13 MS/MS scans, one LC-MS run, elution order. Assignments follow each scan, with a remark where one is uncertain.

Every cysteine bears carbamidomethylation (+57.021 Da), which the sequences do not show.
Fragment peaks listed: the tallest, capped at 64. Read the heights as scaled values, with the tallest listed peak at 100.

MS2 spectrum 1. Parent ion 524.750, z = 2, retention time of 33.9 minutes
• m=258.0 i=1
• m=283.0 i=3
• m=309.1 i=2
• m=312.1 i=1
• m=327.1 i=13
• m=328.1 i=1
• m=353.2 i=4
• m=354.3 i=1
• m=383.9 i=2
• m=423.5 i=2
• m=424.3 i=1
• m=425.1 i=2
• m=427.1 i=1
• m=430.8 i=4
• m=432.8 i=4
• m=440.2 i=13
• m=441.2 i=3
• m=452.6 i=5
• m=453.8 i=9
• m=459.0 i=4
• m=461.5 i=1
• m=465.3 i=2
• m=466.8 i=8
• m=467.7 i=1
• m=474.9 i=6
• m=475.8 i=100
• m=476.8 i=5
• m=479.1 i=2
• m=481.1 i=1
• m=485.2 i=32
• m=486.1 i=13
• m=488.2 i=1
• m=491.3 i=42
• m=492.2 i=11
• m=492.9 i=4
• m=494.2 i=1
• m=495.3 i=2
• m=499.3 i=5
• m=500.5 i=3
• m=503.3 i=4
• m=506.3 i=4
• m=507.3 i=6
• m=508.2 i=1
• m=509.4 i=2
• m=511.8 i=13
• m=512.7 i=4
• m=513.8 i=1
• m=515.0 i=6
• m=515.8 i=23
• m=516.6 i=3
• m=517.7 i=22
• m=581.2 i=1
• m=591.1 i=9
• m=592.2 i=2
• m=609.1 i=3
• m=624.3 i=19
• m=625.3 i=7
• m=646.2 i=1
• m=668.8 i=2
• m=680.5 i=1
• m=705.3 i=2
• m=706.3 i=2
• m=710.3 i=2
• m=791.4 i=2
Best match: RTS[Phospho]PSPPAR (95%)
Modifications: phosphorylation on S3 | Elemental formula: C40H70N15O16P | From protein: Coiled-coil domain-containing protein 177 (Ccdc177, Q3UHB8) | Residues the ladder does not order: R1-S3, P4-S5, P7-R9
Labelled peaks: y4 = 440.2 | y6 = 624.3 | b3 = 425.1 | b5 = 609.1 | b6 = 706.3 | b3-H3PO4 = 327.1 | b5-H2O = 591.1 | precursor-H3PO4++ = 475.8 | precursor-H2O++ = 515.8 | y4 M+1 = 441.2 | y6 M+1 = 625.3

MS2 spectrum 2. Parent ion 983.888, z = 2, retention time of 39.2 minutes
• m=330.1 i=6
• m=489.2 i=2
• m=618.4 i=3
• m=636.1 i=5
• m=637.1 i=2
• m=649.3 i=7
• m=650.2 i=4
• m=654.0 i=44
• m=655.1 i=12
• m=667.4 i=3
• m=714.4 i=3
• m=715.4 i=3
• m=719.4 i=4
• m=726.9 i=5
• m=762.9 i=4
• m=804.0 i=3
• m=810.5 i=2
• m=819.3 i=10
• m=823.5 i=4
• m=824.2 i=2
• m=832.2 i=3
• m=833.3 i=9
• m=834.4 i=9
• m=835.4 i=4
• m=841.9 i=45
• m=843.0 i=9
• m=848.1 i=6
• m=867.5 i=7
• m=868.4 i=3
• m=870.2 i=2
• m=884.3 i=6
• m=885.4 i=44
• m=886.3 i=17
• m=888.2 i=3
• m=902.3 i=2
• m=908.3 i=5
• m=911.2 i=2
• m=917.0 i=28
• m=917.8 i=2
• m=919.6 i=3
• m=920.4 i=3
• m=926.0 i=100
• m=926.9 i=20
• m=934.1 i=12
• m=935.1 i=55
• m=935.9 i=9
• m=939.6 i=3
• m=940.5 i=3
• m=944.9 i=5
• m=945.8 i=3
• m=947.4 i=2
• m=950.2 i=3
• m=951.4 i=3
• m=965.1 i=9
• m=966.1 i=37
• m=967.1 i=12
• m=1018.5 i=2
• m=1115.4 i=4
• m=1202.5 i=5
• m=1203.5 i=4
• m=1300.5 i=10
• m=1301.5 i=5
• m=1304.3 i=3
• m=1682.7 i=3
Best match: EAELSHPS[Phospho]SDSEENEAR (50%); or EAELSHPSS[Phospho]DSEENEAR (45%)
Same sequence; the site is what is uncertain.
From protein: Transient receptor potential cation channel subfamily M member 3 (Trpm3, J9SQF3)
Labelled peaks under the best match: y4 = 489.2 | y5 = 618.4 | y7 = 834.4 | y11 = 1300.5 | y12++ = 719.4 | y13++ = 762.9 | y14++ = 819.3 | y16++ = 919.6 | b3 = 330.1 | b6 = 667.4 | b6-H2O = 649.3 | b8-H3PO4 = 833.3 | b10-H2O = 1115.4 | precursor-H3PO4++ = 935.1 | y7 M+1 = 835.4 | y11 M+1 = 1301.5

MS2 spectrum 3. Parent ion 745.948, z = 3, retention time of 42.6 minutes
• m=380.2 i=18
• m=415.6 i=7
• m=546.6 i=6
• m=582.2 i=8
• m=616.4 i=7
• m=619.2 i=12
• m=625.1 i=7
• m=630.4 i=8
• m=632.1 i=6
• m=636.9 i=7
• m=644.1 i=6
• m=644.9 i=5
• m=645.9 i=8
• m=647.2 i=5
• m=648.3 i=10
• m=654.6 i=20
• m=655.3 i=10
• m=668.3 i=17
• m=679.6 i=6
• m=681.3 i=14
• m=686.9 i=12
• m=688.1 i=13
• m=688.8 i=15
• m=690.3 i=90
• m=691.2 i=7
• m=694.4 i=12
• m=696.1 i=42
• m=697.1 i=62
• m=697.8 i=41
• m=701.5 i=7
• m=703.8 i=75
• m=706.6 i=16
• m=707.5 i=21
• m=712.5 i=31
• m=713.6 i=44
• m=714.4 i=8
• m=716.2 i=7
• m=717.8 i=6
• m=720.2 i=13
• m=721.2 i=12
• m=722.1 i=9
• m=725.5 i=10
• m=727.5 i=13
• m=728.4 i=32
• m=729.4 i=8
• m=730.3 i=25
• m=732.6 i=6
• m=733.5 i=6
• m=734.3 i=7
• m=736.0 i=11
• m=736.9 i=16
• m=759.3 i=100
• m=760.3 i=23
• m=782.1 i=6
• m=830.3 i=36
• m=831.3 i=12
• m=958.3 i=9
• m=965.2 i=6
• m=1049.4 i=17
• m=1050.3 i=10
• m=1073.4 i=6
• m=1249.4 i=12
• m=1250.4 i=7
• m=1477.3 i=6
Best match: AGEAS[Phospho]AES[Phospho]TGAADGAAPEEGEAK (45%); or AGEAS[Phospho]AEST[Phospho]GAADGAAPEEGEAK (35%); or AGEASAES[Phospho]T[Phospho]GAADGAAPEEGEAK (10%)
Same sequence; the site is what is uncertain.
From protein: Brain acid soluble protein 1 (Basp1, Q91XV3)
Labelled peaks under the best match: y7 = 759.3 | y7++ = 380.2 | y8 = 830.3 | y8++ = 415.6 | y10 = 958.3 | y11 = 1073.4 | y14++ = 636.9 | b7 = 696.1 | b11++ = 546.6 | b12++ = 582.2 | b14++ = 668.3 | b15++ = 703.8 | b16 = 1477.3 | y6-H2O = 644.1 | b14-H3PO4++ = 619.2 | b15-H3PO4++ = 654.6 | b16-H3PO4++ = 690.3 | b16-H2O++ = 730.3 | precursor-H3PO4+++ = 713.6 | y7 M+1 = 760.3 | y8 M+1 = 831.3

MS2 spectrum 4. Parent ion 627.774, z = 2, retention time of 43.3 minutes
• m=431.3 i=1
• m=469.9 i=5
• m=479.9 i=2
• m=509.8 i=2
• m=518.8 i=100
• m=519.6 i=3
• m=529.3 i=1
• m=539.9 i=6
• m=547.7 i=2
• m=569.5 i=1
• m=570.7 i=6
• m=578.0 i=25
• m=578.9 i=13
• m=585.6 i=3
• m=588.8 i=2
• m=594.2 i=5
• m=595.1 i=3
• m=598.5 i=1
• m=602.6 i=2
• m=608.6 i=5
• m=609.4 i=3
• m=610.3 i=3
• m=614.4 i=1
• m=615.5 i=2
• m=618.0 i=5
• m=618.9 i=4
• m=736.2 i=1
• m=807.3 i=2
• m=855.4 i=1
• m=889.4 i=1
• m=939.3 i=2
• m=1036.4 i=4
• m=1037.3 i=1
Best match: FAPPAESGS[Phospho]PSK (40%); or FAPPAES[Phospho]GSPSK (10%); or FAPPAESGSPS[Phospho]K (10%)
Same sequence; the site is what is uncertain.
Labelled peaks under the best match: y10 = 1036.4 | y10++ = 518.8 | y10-H3PO4++ = 469.9 | y10-H2O++ = 509.8 | y10 M+1 = 1037.3

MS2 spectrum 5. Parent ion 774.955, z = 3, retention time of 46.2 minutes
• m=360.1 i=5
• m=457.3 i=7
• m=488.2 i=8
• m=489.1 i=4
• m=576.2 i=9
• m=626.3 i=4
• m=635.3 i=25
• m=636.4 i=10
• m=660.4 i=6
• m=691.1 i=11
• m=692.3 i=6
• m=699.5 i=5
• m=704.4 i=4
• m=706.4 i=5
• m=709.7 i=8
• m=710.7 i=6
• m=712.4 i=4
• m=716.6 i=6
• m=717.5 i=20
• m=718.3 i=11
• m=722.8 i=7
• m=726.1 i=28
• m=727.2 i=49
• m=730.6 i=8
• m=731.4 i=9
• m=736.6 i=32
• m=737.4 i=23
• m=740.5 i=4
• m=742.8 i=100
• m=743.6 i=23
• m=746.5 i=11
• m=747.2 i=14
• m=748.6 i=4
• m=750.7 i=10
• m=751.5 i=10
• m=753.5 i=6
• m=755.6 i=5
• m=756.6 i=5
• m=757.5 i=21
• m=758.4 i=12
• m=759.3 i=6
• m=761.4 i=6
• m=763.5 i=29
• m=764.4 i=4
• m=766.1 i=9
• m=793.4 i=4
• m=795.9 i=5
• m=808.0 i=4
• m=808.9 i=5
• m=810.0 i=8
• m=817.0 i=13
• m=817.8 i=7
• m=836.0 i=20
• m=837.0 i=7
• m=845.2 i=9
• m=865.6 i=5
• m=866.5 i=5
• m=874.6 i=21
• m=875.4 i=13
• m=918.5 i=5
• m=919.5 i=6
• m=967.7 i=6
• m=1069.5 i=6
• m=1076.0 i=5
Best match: ACSAGEDPNGSDSS[Phospho]DSAFQNAR (35%); or ACSAGEDPNGSDS[Phospho]SDSAFQNAR (25%); or ACSAGEDPNGS[Phospho]DSSDSAFQNAR (20%); or ACSAGEDPNGSDSSDS[Phospho]AFQNAR (10%)
Same sequence; the site is what is uncertain.
From protein: Prickle-like protein 2 (Prickle2, Q80Y24)
Labelled peaks under the best match: y3 = 360.1 | y4 = 488.2 | y5 = 635.3 | y6 = 706.4 | y7 = 793.4 | y15++ = 817.0 | y16++ = 874.6 | b6 = 576.2 | b7 = 691.1 | b15++ = 766.1 | b17++ = 845.2 | b17-H3PO4++ = 795.9 | b17-H2O++ = 836.0 | y5 M+1 = 636.4

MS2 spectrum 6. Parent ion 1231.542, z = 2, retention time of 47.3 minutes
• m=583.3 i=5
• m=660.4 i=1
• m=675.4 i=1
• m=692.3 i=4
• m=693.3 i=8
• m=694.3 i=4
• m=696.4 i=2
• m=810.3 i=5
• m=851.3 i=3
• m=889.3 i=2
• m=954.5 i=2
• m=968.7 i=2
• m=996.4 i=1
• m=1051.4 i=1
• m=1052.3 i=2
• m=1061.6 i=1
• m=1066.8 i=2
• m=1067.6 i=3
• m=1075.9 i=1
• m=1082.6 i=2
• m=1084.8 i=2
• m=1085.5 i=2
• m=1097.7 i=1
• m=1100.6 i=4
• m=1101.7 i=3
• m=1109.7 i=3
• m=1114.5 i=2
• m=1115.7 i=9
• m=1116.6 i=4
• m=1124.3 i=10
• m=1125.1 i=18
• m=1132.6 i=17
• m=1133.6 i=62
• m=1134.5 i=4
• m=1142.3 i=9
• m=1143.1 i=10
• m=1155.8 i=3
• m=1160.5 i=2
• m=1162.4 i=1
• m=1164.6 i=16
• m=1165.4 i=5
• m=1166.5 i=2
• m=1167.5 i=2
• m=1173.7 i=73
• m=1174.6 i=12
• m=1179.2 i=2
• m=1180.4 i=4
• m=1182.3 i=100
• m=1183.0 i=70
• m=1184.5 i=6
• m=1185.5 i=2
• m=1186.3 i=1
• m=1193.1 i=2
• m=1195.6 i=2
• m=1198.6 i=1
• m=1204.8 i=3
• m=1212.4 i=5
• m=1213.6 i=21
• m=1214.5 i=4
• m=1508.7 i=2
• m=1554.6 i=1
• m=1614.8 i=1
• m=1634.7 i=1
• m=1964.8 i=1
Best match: DKTESVTSGPLS[Phospho]PEGSPSKS[Phospho]PSK (70%); or DKTESVTSGPLS[Phospho]PEGSPSKSPS[Phospho]K (15%); or DKTESVTSGPLS[Phospho]PEGSPS[Phospho]KSPSK (5%)
Same sequence; the site is what is uncertain.
From protein: Beta-adducin (Add2, Q9QYB8)
Labelled peaks under the best match: y7 = 810.3 | y9 = 954.5 | y11 = 1180.4 | y16++ = 851.3 | y22++ = 1173.7 | b11 = 1115.7 | b14 = 1508.7 | y11-H3PO4 = 1082.6 | y22-H3PO4++ = 1125.1 | b12-H3PO4 = 1184.5 | b16-H3PO4 = 1554.6 | b22-H3PO4++ = 1109.7 | precursor-H3PO4++ = 1182.3 | b11 M+1 = 1116.6 | b12-H3PO4 M+1 = 1185.5

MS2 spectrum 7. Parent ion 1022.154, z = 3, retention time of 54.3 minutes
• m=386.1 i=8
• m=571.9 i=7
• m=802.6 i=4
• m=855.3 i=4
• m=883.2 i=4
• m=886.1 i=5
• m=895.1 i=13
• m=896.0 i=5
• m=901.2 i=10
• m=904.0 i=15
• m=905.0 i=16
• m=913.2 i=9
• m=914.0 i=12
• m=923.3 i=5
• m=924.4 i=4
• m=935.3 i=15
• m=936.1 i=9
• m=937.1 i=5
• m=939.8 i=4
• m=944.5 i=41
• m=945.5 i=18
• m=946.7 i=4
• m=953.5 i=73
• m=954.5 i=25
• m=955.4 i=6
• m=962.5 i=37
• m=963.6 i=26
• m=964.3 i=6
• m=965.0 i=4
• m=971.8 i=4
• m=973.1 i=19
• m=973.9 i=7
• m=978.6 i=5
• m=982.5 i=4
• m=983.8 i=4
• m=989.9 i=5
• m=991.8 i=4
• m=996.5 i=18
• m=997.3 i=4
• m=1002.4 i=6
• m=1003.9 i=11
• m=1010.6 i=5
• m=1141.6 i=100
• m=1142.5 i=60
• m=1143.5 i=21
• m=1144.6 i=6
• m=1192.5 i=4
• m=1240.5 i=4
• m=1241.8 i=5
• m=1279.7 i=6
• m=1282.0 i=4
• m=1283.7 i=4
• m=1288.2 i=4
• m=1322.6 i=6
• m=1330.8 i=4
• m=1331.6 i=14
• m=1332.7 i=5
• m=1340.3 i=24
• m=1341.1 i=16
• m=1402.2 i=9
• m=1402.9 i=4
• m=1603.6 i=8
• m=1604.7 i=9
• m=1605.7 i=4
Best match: SATPATDGRAT[Phospho]PATEESTVPATQSSALPAAK (30%); or SAT[Phospho]PATDGRATPATEESTVPATQSSALPAAK (20%); or S[Phospho]ATPATDGRATPATEESTVPATQSSALPAAK (20%); or SATPAT[Phospho]DGRATPATEESTVPATQSSALPAAK (10%)
Same sequence; the site is what is uncertain.
Labelled peaks under the best match: y4 = 386.1 | y12 = 1141.6 | y13 = 1240.5 | y20++ = 978.6 | b18++ = 913.2 | b19++ = 962.5 | b26++ = 1283.7 | b27++ = 1340.3 | b18-H2O++ = 904.0 | b19-H2O++ = 953.5 | b27-NH3++ or b27-H2O++ = 1331.6 | y12 M+1 = 1142.5

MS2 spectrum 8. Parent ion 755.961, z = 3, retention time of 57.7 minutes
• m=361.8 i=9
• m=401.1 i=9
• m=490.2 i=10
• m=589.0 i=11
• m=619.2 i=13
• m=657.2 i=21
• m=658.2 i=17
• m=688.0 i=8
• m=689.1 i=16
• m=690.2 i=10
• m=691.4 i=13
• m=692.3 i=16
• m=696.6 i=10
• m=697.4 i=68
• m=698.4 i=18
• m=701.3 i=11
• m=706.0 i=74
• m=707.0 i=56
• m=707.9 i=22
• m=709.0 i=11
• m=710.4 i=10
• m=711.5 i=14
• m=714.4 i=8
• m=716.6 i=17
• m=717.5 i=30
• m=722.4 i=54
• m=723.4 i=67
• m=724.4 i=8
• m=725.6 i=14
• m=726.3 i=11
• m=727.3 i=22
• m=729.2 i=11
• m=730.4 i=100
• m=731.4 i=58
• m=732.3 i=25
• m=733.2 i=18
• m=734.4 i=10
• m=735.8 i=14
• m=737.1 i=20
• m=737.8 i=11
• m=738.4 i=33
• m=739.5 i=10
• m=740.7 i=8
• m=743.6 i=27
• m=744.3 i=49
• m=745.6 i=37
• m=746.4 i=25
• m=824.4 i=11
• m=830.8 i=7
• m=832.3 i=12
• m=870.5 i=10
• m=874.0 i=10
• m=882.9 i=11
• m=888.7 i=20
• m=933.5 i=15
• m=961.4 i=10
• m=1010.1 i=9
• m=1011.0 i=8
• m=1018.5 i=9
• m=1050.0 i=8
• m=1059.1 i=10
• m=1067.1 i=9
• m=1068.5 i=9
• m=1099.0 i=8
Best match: VSDVTSSGVQS[Phospho]FDEEEGDANN (80%)
Labelled peaks: y5 = 490.2 | y6 = 619.2 | b4 = 401.1 | b9 = 832.3 | b15++ = 824.4 | b12-H3PO4++ = 589.0 | b19-H3PO4++ = 961.4 | b20-H3PO4++ = 1018.5 | precursor-H3PO4+++ = 723.4

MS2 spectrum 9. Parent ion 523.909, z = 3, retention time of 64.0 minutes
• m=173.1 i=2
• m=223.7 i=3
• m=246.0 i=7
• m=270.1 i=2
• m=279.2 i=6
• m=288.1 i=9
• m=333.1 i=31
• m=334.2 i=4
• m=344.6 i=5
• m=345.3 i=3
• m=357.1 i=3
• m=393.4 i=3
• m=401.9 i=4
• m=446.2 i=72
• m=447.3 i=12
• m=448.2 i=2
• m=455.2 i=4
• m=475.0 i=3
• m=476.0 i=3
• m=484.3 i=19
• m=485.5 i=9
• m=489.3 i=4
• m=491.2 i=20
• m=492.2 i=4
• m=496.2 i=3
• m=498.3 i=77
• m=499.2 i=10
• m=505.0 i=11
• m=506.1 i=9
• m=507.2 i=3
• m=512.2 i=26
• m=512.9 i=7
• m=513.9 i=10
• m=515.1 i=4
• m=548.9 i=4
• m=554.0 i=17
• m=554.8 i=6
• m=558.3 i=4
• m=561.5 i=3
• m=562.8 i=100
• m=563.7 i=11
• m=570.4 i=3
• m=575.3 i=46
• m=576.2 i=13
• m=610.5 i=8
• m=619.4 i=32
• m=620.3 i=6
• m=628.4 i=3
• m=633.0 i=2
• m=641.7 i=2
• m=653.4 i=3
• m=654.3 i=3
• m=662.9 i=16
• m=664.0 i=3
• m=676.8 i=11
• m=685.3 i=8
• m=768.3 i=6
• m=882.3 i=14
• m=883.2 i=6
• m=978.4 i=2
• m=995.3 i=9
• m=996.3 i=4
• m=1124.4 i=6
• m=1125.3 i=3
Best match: SLSS[Phospho]PTDNLELSAR (90%); or SLS[Phospho]SPTDNLELSAR (5%)
Same sequence; the site is what is uncertain.
Modifications: phosphorylation on S4 | Elemental formula: C61H105N18O28P | From protein: ARF GTPase-activating protein GIT1 (Git1, Q68FF6) | Residues the ladder does not order: S1-L2, P5-D7, A13-R14
Labelled peaks under the best match: y2 = 246.0 | y3 = 333.1 | y4 = 446.2 | y4++ = 223.7 | y5 = 575.3 | y7++ = 401.9 | y11++ = 641.7 | y12++ = 685.3 | b3 = 288.1 | b4 = 455.2 | b7 = 768.3 | b8 = 882.3 | b9 = 995.3 | b9++ = 498.3 | b10 = 1124.4 | b10++ = 562.8 | b11++ = 619.4 | b12++ = 662.9 | b3-H2O = 270.1 | b4-H3PO4 = 357.1 | b9-NH3 = 978.4 | b10-H3PO4++ = 513.9 | b11-H3PO4++ = 570.4 | a2 = 173.1 | precursor-H3PO4+++ = 491.2 | y4 M+1 = 447.3 | y5 M+1 = 576.2 | b8 M+1 = 883.2 | b9 M+1 = 996.3 | b10 M+1 = 1125.3

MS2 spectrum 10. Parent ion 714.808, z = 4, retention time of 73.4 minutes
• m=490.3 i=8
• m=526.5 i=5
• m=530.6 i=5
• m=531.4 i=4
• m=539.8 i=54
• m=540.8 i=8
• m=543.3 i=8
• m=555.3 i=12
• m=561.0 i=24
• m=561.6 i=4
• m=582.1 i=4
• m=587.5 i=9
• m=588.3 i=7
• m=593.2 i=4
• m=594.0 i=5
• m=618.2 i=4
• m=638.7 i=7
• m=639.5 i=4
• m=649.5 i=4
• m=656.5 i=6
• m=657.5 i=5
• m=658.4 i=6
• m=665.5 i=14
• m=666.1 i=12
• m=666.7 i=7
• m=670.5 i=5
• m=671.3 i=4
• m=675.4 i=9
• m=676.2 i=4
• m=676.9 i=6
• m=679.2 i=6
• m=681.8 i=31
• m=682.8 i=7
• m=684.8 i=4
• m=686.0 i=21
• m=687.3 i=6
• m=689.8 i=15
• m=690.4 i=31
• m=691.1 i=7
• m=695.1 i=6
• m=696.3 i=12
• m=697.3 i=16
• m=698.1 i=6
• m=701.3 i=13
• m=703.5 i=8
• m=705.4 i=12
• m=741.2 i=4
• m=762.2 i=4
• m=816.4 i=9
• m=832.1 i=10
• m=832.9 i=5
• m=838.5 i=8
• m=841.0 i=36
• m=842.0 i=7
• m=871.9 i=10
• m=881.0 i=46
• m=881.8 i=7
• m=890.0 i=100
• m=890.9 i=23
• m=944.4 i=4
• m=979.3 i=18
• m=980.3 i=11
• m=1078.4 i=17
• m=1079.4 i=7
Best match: TEATQGLDYVPSAGTIS[Phospho]PTSS[Phospho]LEEDK (35%); or TEATQGLDYVPSAGTIS[Phospho]PTS[Phospho]SLEEDK (20%); or TEATQGLDYVPSAGTIS[Phospho]PT[Phospho]SSLEEDK (10%); or TEATQGLDYVPSAGT[Phospho]ISPTSS[Phospho]LEEDK (5%)
Same sequence; the site is what is uncertain.
Labelled peaks under the best match: y16++ = 890.0 | b7 = 701.3 | b8 = 816.4 | b9 = 979.3 | b9++ = 490.3 | b10++ = 539.8 | b14++ = 696.3 | y16-H2O++ = 881.0 | y16-H3PO4++ or y15++ = 841.0 | b10 or y19++ = 1078.4 | precursor-H3PO4++++ = 690.4 | b9 M+1 = 980.3

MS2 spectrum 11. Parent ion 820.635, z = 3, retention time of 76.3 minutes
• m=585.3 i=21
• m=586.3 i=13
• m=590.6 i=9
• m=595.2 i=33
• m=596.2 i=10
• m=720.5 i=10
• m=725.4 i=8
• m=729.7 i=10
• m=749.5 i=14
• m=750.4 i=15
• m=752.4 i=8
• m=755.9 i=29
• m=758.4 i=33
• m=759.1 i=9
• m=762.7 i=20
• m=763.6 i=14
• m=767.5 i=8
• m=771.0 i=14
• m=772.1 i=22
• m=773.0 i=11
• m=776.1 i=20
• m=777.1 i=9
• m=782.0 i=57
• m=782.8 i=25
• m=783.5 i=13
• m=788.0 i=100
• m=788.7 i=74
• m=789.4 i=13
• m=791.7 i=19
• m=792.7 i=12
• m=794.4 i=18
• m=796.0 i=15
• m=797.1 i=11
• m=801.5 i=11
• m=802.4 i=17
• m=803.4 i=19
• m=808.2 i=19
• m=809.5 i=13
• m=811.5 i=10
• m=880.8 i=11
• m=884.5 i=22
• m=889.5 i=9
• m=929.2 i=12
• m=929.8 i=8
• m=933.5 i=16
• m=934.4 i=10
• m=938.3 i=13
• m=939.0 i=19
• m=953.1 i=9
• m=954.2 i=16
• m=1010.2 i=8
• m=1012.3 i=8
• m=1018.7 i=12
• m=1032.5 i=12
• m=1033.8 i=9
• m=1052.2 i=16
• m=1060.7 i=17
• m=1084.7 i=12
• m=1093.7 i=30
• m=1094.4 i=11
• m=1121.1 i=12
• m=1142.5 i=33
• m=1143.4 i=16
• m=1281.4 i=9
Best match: SVIEGVDEDS[Phospho]DLS[Phospho]DDEPSAYSA (50%)
Labelled peaks: y6 = 595.2 | y9 = 954.2 | b6 = 585.3 | b20++ = 1142.5 | b16-H3PO4++ = 884.5 | b20-H3PO4++ = 1093.7 | precursor-H3PO4+++ = 788.0 | y6 M+1 = 596.2

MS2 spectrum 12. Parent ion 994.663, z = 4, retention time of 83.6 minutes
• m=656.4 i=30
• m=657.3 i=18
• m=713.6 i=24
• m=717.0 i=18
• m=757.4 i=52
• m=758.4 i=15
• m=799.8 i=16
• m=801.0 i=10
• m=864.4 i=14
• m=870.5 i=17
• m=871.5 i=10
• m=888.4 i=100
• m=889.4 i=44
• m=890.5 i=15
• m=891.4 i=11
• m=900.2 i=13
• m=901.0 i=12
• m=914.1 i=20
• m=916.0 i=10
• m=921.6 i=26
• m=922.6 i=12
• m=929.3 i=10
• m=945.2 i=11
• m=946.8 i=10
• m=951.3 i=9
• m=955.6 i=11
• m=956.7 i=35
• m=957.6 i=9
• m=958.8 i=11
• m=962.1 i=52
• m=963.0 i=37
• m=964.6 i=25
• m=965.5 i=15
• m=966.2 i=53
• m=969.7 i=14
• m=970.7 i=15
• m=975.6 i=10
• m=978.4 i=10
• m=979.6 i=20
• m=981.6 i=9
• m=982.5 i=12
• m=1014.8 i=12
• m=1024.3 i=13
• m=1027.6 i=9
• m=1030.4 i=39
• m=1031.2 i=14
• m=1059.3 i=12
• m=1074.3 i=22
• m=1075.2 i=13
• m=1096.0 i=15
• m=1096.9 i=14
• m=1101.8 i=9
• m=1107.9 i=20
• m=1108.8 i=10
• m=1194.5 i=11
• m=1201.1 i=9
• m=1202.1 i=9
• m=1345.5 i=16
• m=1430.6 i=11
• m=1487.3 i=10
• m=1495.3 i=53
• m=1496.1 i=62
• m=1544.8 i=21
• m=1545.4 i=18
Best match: IDEPNTPYHNMIGDDEDAYSDS[Phospho]EGNEVMTPDILAK (25%); or IDEPNT[Phospho]PYHNMIGDDEDAYSDSEGNEVMTPDILAK (20%); or IDEPNTPYHNMIGDDEDAYS[Phospho]DSEGNEVMTPDILAK (15%); or IDEPNTPYHNMIGDDEDAY[Phospho]SDSEGNEVMTPDILAK (15%)
Same sequence; the site is what is uncertain.
Labelled peaks under the best match: y6 = 656.4 | y7 = 757.4 | y8 = 888.4 | b16++ = 921.6 | b19++ = 1096.0 | b25++ = 1430.6 | b26++ = 1495.3 | b27++ = 1544.8 | y8-H2O = 870.5 | y7 M+1 = 758.4 | y8-H2O M+1 = 871.5 | y8 M+1 = 889.4

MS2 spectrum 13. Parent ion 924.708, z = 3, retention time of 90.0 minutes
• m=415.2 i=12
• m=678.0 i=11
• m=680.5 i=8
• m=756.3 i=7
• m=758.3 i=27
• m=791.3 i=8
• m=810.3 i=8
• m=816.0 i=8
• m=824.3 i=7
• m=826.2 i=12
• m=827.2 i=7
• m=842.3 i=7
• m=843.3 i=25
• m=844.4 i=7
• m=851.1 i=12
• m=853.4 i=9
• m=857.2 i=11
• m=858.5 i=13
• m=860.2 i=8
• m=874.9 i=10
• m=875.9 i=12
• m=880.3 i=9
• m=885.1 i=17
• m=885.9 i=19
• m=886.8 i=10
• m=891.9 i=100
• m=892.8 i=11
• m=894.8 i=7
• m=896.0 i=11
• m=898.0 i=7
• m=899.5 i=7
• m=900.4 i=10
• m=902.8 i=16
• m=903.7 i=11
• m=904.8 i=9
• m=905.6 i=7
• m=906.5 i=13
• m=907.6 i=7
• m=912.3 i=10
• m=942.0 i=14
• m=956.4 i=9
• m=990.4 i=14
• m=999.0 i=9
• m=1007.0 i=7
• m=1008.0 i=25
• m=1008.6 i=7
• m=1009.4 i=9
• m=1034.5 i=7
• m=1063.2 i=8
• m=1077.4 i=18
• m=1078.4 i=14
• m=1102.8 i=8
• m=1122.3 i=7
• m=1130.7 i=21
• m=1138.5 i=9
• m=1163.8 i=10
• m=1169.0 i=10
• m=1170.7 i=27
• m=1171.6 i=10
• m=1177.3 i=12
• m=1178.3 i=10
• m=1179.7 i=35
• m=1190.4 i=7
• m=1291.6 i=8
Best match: DLWPM[Oxidation]VS[Phospho]PEDTQSLSFSEES[Phospho]PSK (70%); or DLWPM[Oxidation]VS[Phospho]PEDTQSLSFSEESPS[Phospho]K (15%)
Same sequence; the site is what is uncertain.
From protein: Microtubule-associated protein 1A (Map1a, Q9QYR6)
Labelled peaks under the best match: y6 = 756.3 | y7 = 843.3 | y8 = 990.4 | y9 = 1077.4 | y10 = 1190.4 | y15++ = 875.9 | y17++ = 1008.0 | y20++ = 1179.7 | b3 = 415.2 | b6 = 758.3 | b15++ = 891.9 | y17-H2O++ = 999.0 | y18-H3PO4++ = 1008.6 | b16-H2O++ = 956.4 | y20-H3PO4++ or y19++ = 1130.7 | y7 M+1 = 844.4 | y9 M+1 = 1078.4

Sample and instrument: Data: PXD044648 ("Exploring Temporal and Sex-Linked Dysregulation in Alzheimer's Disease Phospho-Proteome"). Sample species: Mus musculus. Sample conditions: material: hippocampus; time: 9 months of age; extract: TiO2-enriched phosphopeptides. Digestion: trypsin. Mass spectrometer LTQ Orbitrap Elite, fragmentation CID. MS2 resolution: low (0.5 m/z tolerance).